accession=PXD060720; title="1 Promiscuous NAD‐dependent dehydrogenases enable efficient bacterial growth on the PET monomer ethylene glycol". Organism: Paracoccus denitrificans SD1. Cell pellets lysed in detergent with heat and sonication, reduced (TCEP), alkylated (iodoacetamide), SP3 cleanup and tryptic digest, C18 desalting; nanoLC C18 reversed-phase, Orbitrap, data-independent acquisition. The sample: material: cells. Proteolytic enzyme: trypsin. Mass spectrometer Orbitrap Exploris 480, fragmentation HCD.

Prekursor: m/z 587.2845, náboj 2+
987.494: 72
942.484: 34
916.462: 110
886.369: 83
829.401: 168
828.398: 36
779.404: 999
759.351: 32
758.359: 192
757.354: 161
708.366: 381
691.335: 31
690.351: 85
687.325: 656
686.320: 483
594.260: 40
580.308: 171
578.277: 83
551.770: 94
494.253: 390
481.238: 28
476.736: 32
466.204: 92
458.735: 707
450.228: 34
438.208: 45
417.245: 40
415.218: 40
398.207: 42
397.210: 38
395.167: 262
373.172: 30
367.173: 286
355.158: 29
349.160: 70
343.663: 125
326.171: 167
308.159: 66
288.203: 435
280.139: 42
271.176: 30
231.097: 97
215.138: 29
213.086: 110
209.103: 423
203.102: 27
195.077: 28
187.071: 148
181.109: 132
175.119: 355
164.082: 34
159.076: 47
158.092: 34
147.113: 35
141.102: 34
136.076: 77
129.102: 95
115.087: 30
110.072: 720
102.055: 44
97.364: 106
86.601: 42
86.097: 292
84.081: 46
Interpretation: ADAHAQYEIR
Conf.: almost certain
Chemical formula: C50H76N16O17
Precursor mass error: -2.5 ppm
Share of listed intensity explained: 68%
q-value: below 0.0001
Source protein: Flavin-dependent thymidylate synthase (thyX, A1B0K1)
Residues: 233-242
Taxon: Paracoccus denitrificans
Precursor neutral mass: 1172.554 Da
Order taken from the database: none
Fragment assignments:
- y6, 779.404
- imm(H), 110.072
- y7++, 458.735
- y2, 288.203
- AH internal, 209.103
- y8++, 494.253
- y5, 708.366
- y1, 175.119
- imm(L/I), 86.097
- a4, 367.173
- b4, 395.167
- y4, 580.308
- b2, 187.071
- AH-CO internal, 181.109
- y7, 916.462
- y9++, 551.770
- b5, 466.204
- y5-H2O, 690.351
- b8, 886.369
- p-H2O++, 578.277
- imm(Y), 136.076
- y8, 987.494
- a2, 159.076
- a5, 438.208
- imm(E), 102.055
- AHA internal, 280.139
- b6, 594.260
- y3, 417.245
- y1-NH3, 158.092
- y5-NH3, 691.335
- y2-NH3, 271.176